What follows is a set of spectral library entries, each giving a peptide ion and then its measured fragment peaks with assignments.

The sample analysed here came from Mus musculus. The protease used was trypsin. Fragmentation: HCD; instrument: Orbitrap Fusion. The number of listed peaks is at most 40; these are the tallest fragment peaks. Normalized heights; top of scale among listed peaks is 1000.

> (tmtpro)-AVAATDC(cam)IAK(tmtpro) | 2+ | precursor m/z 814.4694
- 1471.81 <396>
- 1467.81 <238>
- 1466.81 <218>
- 1252.68 <235> y(9)
- 1177.62 <229> b(9)
- 1153.62 <211> y(8)
- 1110.04 <120>
- 1106.59 <267> b(8)
- 1082.58 <259> y(7)
- 1015.58 <125>
- 1011.55 <195> y(6)
- 993.50 <320> b(7)
- 965.50 <141> a(7)
- 945.99 <105>
- 910.51 <137> y(5)
- 833.47 <420> b(6)
- 798.81 <98>
- 795.47 <409> y(4)
- 696.37 <108>
- 635.44 <114> y(3)
- 617.40 <413> b(4)
- 546.36 <488> b(3)
- 522.36 <429> y(2)
- 514.55 <105>
- 476.54 <139>
- 476.50 <119>
- 476.40 <102>
- 475.32 <634> b(2)
- 451.32 <700> y(1)
- 376.25 <591> b(1)
- 348.26 <126> a(1)
- 324.80 <99>
- 314.50 <99>
- 310.53 <96>
- 305.22 <185> tag ion
- 233.18 <238>
- 230.17 <296>
- 173.50 <947>
- 173.49 <1000>
- 101.07 <116>
Est. probability: 0.99

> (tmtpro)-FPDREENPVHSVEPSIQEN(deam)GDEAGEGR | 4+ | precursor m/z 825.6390
- 1388.72 <223> b(9)
- 1162.46 <303> y(11)
- 1145.44 <214> y(11)-NH3
- 1034.40 <498> y(10)
- 920.96 <661> b(13) 2+
- 905.36 <664> y(9)
- 856.44 <197> b(12) 2+
- 806.91 <341> b(11) 2+
- 804.46 <349>
- 797.90 <246> b(11)-H2O 2+
- 790.33 <614> y(8)
- 785.97 <176>
- 763.39 <346> b(10) 2+
- 694.86 <1000> b(9) 2+
- 681.37 <258>
- 680.87 <220>
- 675.67 <189> b(15) 3+
- 669.67 <349>
- 646.66 <200> b(14) 3+
- 645.33 <329> b(8) 2+
- 618.29 <407> y(6)
- 614.31 <659> b(13) 3+
- 596.80 <492> b(7) 2+
- 588.38 <203>
- 565.29 <338>
- 538.28 <471> b(11) 3+
- 532.27 <392>
- 528.94 <263>
- 509.26 <328> b(10) 3+
- 489.24 <250> y(5)
- 451.32 <332>
- 232.14 <174> y(2)
- 173.50 <351>
- 149.58 <331>
- 149.57 <292>
- 149.57 <776>
- 149.56 <690>
- 149.55 <272>
- 149.55 <244>
- 110.07 <524> immonium H
Est. probability: 0.99

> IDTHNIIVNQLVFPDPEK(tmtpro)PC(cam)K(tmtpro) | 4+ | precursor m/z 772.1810
- 1849.13 <119>
- 1268.76 <117>
- 1148.60 <266> b(10)
- 1079.10 <152>
- 974.00 <142>
- 906.51 <316> b(8)
- 863.48 <263> y(9) 2+
- 859.95 <242>
- 807.44 <439> b(7)
- 801.93 <183>
- 789.95 <621> y(8) 2+
- 708.41 <547> y(3)
- 694.35 <350> b(6)
- 683.91 <1000> y(6) 2+
- 683.41 <255>
- 659.41 <151> internal-PEK(tmtpro)
- 581.27 <315> b(5)
- 574.81 <307> b(10) 2+
- 570.86 <167> y(4) 2+
- 510.78 <156> b(9) 2+
- 508.34 <297>
- 451.32 <563> y(1)
- 389.18 <129>
- 388.29 <183>
- 330.21 <138>
- 323.23 <117>
- 305.22 <229> tag ion
- 233.13 <118>
- 230.17 <170>
- 213.09 <127> internal-PD
- 175.12 <122>
- 173.50 <198>
- 149.59 <156>
- 149.58 <287>
- 149.57 <445>
- 149.56 <707>
- 149.55 <313>
- 149.54 <216>
- 136.08 <141>
- 120.08 <257> immonium F
Est. probability: 0.99

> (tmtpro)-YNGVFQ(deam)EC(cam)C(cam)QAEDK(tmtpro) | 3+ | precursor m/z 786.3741
- 1796.19 <75>
- 1303.60 <96> b(8)
- 1143.56 <197> b(7)
- 1117.18 <70>
- 1098.03 <87>
- 1054.51 <78> y(6)
- 1014.52 <99> b(6)
- 885.48 <323> b(5)
- 877.47 <163> y(5)-NH3
- 857.49 <84> a(5)
- 766.43 <376> y(4)
- 739.40 <149>
- 738.41 <677> b(4)
- 721.38 <123>
- 710.42 <182> a(4)
- 695.39 <352> y(3)
- 654.97 <67>
- 639.35 <342> b(3)
- 566.35 <420> y(2)
- 565.35 <69>
- 489.60 <60>
- 476.70 <82>
- 476.55 <75>
- 468.28 <99> b(1)
- 451.32 <441> y(1)
- 450.32 <80>
- 388.29 <77>
- 369.71 <96>
- 321.07 <71> internal-C(cam)C(cam)
- 318.93 <60>
- 305.22 <153> tag ion
- 289.10 <137> internal-C(cam)Q
- 277.12 <209> internal-FQ(deam)
- 246.16 <81>
- 241.08 <55>
- 178.06 <115>
- 173.50 <1000>
- 155.64 <56>
- 120.08 <286> immonium F
- 102.06 <63> immonium E
Est. probability: 0.99